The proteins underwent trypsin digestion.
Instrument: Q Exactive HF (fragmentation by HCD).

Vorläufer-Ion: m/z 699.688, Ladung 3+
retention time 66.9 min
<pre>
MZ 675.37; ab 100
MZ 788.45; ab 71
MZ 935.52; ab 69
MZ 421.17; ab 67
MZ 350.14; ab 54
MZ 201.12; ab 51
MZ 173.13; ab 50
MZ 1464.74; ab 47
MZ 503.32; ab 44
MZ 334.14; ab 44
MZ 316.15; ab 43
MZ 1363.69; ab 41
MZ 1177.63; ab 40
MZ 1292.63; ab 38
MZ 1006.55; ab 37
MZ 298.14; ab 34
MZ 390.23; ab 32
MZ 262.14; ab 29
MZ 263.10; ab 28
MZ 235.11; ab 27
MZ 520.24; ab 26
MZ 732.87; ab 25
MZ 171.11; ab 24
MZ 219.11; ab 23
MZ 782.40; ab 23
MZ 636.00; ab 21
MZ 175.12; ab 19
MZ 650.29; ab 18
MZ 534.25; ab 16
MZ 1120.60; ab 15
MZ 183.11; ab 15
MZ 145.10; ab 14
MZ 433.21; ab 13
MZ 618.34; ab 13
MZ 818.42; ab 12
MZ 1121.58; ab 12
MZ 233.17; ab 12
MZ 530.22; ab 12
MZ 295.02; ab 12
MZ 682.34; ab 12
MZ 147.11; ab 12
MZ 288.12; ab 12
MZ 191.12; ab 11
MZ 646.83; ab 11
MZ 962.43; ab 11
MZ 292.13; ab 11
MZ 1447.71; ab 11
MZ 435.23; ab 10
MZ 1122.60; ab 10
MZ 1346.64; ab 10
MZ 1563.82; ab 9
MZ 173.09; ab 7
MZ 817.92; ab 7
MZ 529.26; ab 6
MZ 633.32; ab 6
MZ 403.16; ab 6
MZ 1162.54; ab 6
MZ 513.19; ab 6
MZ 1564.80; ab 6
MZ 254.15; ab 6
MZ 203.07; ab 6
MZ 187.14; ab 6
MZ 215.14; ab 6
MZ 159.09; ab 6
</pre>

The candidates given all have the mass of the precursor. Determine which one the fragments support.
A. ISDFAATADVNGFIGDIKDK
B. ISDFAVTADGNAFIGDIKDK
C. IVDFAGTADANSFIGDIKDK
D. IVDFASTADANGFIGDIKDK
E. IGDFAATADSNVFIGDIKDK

Candidate B. b and y ion matches: 15 for A, 25 for B, 9 for C, 17 for D and 11 for E.

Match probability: 99%
Assigned peaks: 145.10 [internal-TA-CO], 147.11 [y1], 171.11 [internal-AV], 173.09 [internal-TA], 173.13 [a2], 183.11 [b2-H2O], 191.12 [internal-FA-CO], 201.12 [b2], 203.07 [internal-SD], 219.11 [internal-FA], 235.11 [internal-DF-CO], 262.14 [y2], 263.10 [internal-DF], 288.12 [internal-TAD], 298.14 [b3-H2O], 316.15 [b3], 334.14 [internal-DFA], 350.14 [internal-SDF], 390.23 [y3], 421.17 [internal-SDFA], 433.21 [internal-DFAV], 503.32 [y4], 534.25 [b5], 618.34 [y5], 633.32 [b6], 646.83 [y12^2], 675.37 [y6], 682.34 [y13^2], 732.87 [y14^2], 782.40 [y15^2], 788.45 [y7], 817.92 [y16^2], 818.42 [y16^2+i], 935.52 [y8], 1006.55 [y9], 1120.60 [y10], 1162.54 [b12], 1177.63 [y11], 1292.63 [y12], 1346.64 [y13-NH3], 1363.69 [y13], 1447.71 [y14-NH3], 1464.74 [y14], 1563.82 [y15]